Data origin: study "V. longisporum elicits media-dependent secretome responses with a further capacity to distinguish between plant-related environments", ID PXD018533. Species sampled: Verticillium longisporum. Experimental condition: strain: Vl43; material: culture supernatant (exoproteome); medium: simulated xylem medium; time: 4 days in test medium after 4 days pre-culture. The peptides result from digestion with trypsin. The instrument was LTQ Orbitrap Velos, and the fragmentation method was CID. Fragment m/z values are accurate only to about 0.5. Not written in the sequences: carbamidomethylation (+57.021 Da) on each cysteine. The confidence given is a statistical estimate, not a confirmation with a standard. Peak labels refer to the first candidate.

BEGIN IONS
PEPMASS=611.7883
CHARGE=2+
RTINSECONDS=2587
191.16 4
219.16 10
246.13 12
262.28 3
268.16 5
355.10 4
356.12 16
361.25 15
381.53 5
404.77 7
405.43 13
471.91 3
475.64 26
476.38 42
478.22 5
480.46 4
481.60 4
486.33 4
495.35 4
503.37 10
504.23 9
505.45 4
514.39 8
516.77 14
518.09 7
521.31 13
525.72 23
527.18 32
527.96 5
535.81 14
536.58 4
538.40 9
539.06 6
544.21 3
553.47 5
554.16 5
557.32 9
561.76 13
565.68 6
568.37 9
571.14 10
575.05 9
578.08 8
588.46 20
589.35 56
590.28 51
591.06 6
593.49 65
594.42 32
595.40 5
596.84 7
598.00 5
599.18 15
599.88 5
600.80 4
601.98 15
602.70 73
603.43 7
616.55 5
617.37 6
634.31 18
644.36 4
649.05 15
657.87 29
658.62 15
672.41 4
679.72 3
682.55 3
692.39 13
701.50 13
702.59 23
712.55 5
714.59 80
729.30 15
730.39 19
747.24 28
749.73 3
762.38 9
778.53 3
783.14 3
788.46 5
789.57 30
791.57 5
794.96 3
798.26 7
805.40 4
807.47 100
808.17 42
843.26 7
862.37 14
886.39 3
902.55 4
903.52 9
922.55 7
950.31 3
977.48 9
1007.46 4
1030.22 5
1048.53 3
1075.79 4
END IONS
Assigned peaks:
y2 +AR 246.13
y3 +N[Deamidated] 361.25
y4 +D 476.38
y5 +L 589.35
y6 +L 702.59
y7 +S 789.57
y8 +N 903.52
y9++ +F 525.72
b5 521.31
b6 +L 634.31
b7 +L 747.24
b8 +D 862.37
b9 +N[Deamidated] 977.48
b10 +A 1048.53
b5-H2O 503.37
b6-NH3 617.37
b7-H2O 729.30
b7-NH3 730.39
parent-H2O++ 602.70
Ranking: {"GDFNSLLDN[Deamidated]AR": 0.99}
PTMs: deamidation on N9
Precursor mass error: -0.4 ppm
Intensity explained: 30%
Bond coverage: 9 of 10
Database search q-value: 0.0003
Order taken from the database: G1-D2